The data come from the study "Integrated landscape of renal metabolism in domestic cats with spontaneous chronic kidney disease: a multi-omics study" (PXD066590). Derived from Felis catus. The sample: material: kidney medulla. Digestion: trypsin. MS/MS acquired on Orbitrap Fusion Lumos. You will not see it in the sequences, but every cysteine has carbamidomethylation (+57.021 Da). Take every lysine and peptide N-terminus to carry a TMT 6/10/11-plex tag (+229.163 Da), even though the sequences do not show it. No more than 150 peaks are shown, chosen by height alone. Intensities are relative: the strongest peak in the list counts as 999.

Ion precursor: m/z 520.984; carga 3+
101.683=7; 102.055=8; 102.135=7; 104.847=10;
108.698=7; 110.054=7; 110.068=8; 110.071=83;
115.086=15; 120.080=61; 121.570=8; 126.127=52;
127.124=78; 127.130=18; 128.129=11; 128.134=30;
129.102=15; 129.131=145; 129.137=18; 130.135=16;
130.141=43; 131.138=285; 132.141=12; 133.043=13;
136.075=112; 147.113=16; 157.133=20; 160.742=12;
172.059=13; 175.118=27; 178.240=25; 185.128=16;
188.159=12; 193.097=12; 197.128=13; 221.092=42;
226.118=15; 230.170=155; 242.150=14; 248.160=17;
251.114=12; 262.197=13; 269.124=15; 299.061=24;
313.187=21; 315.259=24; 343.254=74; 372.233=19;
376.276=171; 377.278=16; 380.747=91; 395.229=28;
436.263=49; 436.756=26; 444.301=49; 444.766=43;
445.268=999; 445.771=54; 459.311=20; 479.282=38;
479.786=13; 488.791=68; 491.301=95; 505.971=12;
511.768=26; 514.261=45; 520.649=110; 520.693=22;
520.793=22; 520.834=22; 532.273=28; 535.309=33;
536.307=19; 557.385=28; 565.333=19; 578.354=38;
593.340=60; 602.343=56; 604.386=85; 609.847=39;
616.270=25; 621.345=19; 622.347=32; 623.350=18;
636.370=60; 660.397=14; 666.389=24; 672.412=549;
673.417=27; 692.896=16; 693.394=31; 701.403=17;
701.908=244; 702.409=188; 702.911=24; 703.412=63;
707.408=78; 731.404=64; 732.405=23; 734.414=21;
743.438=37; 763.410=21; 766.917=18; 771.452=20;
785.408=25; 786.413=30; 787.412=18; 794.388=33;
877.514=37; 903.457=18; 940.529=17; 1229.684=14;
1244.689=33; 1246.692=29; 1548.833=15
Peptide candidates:
- ITLDERLDK [0.99]
Modifications: only the fixed ones
Calculated monoisotopic mass: 1559.9289 Da
Cleavages seen: 8 of 8
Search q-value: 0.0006
Protein: Complement C3 (C3, A0ABI8ASN1)
Protein positions: 1605-1613
Precursor neutral mass: 1559.930 Da
Order taken from the database: none
Fragment assignments: 102.06 (Imm-E) | 126.13 (reporter ion) | 127.12 (reporter ion) | 127.13 (reporter ion) | 128.13 (reporter ion) | 128.13 (reporter ion) | 129.13 (reporter ion) | 129.14 (reporter ion) | 130.14 (reporter ion) | 130.14 (reporter ion) | 131.14 (reporter ion) | 132.14 (reporter ion M+1) | 230.17 (tag ion) | 315.26 (a1) | 343.25 (b1) | 372.23 (y4-NH3++) | 376.28 (y1) | 377.28 (y1 M+1) | 380.75 (y4++) | 436.26 (y5-H2O++) | 436.76 (y5-NH3++) | 444.30 (b2) | 445.27 (y5++) | 445.77 (y5++ M+1) | 479.28 (b6++) | 479.79 (b6++ M+1) | 491.30 (y2) | 514.26 (int(LDER)) | 557.39 (b3) | 593.34 (b8++) | 604.39 (y3) | 609.85 (y8++) | 672.41 (b4) | 673.42 (b4 M+1) | 940.53 (b6-NH3)